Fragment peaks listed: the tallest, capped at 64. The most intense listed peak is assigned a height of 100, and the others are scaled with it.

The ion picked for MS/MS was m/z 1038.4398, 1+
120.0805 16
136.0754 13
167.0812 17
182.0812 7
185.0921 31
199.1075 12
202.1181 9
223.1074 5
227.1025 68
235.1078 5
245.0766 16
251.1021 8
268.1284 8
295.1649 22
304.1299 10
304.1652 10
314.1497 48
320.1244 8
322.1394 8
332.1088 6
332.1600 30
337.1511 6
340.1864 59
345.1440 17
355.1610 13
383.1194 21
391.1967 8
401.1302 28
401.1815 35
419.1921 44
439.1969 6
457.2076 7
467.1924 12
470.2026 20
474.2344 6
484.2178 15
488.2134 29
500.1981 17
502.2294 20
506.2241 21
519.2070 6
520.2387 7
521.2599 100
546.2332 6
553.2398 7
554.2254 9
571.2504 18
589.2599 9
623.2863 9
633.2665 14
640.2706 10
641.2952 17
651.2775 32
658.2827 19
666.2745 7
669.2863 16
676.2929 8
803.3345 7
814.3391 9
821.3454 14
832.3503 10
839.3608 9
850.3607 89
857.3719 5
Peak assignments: 120.0805: imm(F) | 136.0754: imm(Y) | 182.0812: y1 | 304.1299: internal SFS-H2O | 314.1497: internal PSF-H2O | 322.1394: internal SFS | 332.1600: internal PSF | 345.1440: y2 | 355.1610: b4-H2O | 419.1921: internal PSFS | 502.2294: b5-H2O | 506.2241: internal PSFSS | 519.2070: y4 | 520.2387: b5 | 589.2599: b6-H2O | 666.2745: y5 | 669.2863: internal PSFSSY | 676.2929: b7-H2O | 832.3503: y7-H2O | 839.3608: b8-H2O | 850.3607: y7 | 857.3719: b8
Suggested sequence: STPSFSSYY
How sure: very high, 99%
Elemental formula: C48H63N9O17
Precursor error: -1.6 ppm
Explained intensity: 35%
Organism: Homo sapiens
Neutral mass: 1037.433 Da

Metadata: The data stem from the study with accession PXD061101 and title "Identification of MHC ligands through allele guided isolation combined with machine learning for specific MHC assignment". The sample material stems from Homo sapiens. Sample conditions: strain: LP-1; material: cell line MHC class I immunopeptides; extract: 20% acetonitrile C18 elution. These are peptides measured without any protease digest. Spectra were acquired by HCD fragmentation; the instrument was Q Exactive.